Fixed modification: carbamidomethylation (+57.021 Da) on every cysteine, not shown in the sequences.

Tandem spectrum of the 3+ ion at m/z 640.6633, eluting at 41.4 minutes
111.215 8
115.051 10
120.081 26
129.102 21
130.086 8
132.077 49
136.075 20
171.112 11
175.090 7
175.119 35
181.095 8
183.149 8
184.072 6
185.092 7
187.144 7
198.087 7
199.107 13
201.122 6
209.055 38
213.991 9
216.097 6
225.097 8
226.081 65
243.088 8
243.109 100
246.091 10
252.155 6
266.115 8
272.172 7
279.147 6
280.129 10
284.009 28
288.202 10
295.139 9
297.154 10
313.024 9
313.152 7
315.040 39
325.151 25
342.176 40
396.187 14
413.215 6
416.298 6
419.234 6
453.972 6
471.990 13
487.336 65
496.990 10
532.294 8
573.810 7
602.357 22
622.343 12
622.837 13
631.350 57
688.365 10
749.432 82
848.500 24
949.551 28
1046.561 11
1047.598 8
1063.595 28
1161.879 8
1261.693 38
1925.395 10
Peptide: NQVAMNPTNTVFDAKRL via the M+1 peak (prob. 90%)
Modifications: none
Formula: C82H135N25O26S
Backbone bonds with an ion: 13 of 16
Organism: Homo sapiens
Neutral mass: 1918.968 Da (M+1 peak)
Assignments:
111.215 8 ?
115.051 10 ?
120.081 26 imm. F
129.102 21 ?
130.086 8 ?
132.077 49 ?
136.075 20 ?
171.112 11 internal VA
175.090 7 ?
175.119 35 ?
181.095 8 internal PT-18
183.149 8 ?
184.072 6 ?
185.092 7 ?
187.144 7 ?
198.087 7 internal TN-18
199.107 13 internal PT
201.122 6 internal TV
209.055 38 ?
213.991 9 ?
216.097 6 internal TN
225.097 8 b2-18
226.081 65 b2-17
243.088 8 ?
243.109 100 b2
246.091 10 internal MN
252.155 6 ?
266.115 8 ?
272.172 7 ?
279.147 6 ?
280.129 10 ?
284.009 28 ?
288.202 10 y2
295.139 9 internal NPT-18
297.154 10 ?
313.024 9 ?
313.152 7 internal NPT
315.040 39 ?
325.151 25 b3-17
342.176 40 b3
396.187 14 b4-17
413.215 6 b4
416.298 6 y3
419.234 6 ?
453.972 6 ?
471.990 13 ?
487.336 65 y4
496.990 10 ?
532.294 8 y9^2
573.810 7 ?
602.357 22 y5
622.343 12 y11-18^2
622.837 13 y11-17^2
631.350 57 y11^2
688.365 10 y12^2
749.432 82 y6
848.500 24 y7
949.551 28 y8
1046.561 11 y9-17
1047.598 8 ?
1063.595 28 y9
1161.879 8 ?
1261.693 38 y11
1925.395 10 ?

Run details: Species of origin: Homo sapiens. The spectra were recorded with HCD fragmentation.